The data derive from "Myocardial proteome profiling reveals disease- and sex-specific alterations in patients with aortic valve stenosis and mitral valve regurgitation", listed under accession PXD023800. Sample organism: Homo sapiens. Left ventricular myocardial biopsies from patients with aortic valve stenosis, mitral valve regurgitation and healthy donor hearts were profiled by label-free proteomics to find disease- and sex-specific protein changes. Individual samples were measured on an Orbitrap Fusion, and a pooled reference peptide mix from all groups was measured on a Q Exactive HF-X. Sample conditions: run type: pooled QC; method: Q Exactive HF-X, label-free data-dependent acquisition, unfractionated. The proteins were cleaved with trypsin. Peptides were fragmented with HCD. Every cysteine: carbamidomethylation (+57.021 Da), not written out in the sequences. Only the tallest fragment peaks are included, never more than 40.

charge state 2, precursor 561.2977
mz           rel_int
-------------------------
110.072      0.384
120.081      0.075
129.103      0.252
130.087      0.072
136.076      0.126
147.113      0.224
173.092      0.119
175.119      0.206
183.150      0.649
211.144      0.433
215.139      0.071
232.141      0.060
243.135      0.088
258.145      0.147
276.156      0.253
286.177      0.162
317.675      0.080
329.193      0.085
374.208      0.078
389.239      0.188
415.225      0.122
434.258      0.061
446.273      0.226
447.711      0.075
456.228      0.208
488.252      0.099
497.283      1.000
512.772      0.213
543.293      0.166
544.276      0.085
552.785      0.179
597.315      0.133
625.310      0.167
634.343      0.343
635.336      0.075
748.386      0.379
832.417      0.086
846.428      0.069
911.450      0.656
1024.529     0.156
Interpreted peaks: 175.119 is y1; 329.193 is y3; 497.283 is y5; 634.343 is y6; 317.675 is y6²⁺; 748.386 is y7; 911.450 is y8; 456.228 is y8²⁺; 1024.529 is y9; 512.772 is y9²⁺; 211.144 is b2; 374.208 is b3; 488.252 is b4; 625.310 is b5; 447.711 is y8-NH3²⁺; 832.417 is b8-H2O; 183.150 is a2; 597.315 is a5; 552.785 is precursor-NH3²⁺; 110.072 is imm(H); 136.076 is imm(Y)
Candidate sequences:
1) PLYNHPAGPR (99%)
Mods: none
Precursor error: +2.7 ppm
Explained intensity: 70%
Cleavages seen: 7 of 9
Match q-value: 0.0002
Residues whose order the peaks leave open: P6-A7, G8-P9